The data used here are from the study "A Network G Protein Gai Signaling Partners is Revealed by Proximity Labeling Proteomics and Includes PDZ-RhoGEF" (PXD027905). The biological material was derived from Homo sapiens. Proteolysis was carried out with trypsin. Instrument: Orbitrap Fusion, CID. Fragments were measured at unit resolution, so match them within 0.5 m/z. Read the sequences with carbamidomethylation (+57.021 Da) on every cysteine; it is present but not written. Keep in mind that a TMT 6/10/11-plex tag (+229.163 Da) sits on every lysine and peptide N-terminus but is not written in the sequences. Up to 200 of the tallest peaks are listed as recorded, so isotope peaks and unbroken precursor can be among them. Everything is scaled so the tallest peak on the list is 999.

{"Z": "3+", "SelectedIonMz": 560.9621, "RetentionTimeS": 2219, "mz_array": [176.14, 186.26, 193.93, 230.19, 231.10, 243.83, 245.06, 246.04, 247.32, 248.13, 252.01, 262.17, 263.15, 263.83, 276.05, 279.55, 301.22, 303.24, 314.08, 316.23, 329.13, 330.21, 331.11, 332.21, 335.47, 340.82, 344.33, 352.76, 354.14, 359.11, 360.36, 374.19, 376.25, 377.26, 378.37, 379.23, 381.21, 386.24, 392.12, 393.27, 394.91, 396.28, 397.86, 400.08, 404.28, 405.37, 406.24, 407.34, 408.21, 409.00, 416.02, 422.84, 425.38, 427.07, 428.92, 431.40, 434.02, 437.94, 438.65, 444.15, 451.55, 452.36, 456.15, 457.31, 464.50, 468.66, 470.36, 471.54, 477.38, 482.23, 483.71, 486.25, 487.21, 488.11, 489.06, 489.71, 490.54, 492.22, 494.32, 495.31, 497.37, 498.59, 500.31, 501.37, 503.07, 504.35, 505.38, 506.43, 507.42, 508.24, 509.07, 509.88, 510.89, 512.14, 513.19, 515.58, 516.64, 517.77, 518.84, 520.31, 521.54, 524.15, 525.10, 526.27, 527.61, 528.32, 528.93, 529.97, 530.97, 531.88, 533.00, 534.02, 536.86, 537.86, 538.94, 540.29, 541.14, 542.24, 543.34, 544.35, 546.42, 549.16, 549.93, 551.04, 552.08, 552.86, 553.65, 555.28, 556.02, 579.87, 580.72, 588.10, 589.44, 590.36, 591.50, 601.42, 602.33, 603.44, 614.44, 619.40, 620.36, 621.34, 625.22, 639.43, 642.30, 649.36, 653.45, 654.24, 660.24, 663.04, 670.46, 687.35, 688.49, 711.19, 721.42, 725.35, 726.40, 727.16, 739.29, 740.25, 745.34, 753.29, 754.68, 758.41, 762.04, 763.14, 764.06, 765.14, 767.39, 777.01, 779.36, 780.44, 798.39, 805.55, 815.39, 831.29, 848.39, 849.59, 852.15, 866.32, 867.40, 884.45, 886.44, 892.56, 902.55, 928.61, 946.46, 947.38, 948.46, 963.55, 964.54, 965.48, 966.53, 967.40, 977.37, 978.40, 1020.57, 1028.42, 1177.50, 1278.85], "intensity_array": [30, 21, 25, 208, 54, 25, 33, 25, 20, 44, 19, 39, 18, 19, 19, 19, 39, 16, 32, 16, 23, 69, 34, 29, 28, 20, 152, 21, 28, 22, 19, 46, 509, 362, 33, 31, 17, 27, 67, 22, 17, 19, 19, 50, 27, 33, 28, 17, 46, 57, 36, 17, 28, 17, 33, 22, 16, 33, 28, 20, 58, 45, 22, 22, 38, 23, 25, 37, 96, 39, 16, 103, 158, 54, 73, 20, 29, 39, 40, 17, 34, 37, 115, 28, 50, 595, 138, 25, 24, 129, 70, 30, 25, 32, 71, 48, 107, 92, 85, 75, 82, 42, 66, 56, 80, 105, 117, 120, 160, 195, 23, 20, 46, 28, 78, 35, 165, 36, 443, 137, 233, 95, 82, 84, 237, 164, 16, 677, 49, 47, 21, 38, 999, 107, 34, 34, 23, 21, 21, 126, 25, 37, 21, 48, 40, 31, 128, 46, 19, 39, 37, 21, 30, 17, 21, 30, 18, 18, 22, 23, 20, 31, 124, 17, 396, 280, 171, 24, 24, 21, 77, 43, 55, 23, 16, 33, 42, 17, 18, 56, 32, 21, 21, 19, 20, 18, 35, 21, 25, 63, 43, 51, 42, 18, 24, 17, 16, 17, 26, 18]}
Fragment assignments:
b4++: 344.33
y1: 376.25
b1: 386.24
y2-H2O: 486.25
b2: 487.21
b2 isotope: 488.11
y2: 504.35
y2 isotope: 505.38
b7++: 531.88
p-H2O+++: 555.28
b8++: 589.44
y3: 619.40
y3 isotope: 620.36
b9++: 653.45
b4: 687.35
y4: 779.36
y4 isotope: 780.44
Sequence: RTAEQSCDQK
Posterior probability: 99%
Mass error: -1.3 ppm; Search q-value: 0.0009; Protein's organism: Homo sapiens; Stretches of unproven order: A3-E4, Q5-S6